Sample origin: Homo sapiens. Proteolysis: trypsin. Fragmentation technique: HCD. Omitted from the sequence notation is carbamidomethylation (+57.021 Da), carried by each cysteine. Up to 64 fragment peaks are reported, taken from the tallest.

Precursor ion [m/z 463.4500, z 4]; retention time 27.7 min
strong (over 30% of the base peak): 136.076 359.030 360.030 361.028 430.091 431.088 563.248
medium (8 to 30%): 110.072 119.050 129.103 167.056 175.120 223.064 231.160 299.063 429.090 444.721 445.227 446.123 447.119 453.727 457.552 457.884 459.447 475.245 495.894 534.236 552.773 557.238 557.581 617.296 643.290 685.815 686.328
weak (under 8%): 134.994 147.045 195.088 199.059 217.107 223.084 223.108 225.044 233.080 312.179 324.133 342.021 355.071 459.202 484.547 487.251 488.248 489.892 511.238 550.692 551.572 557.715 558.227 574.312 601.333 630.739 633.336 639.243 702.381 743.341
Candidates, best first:
1) YSDDHEMRNEVYHR | good, 90%
PTMs: none
Chemical formula: C77H111N25O27S
Protein match: Cysteine protease ATG4C (ATG4C, Q96DT6)
Protein positions: 185-198
Species: Homo sapiens
Observed mass: 1849.771 Da
Marked peaks: 110.072 -> imm. H; 136.076 -> imm. Y; 175.120 -> y1+; 223.108 -> a2+; 312.179 -> y2+; 457.552 -> y10+++; 457.884 -> y10+++ isotope; 459.202 -> parent-NH3++++; 475.245 -> y3+; 487.251 -> y7++; 495.894 -> y11+++; 534.236 -> y12+++; 552.773 -> y8++; 563.248 -> y13+++; 574.312 -> y4+; 617.296 -> y9++; 630.739 -> b10-NH3++; 639.243 -> b10++; 686.328 -> y5-NH3+; 743.341 -> y11++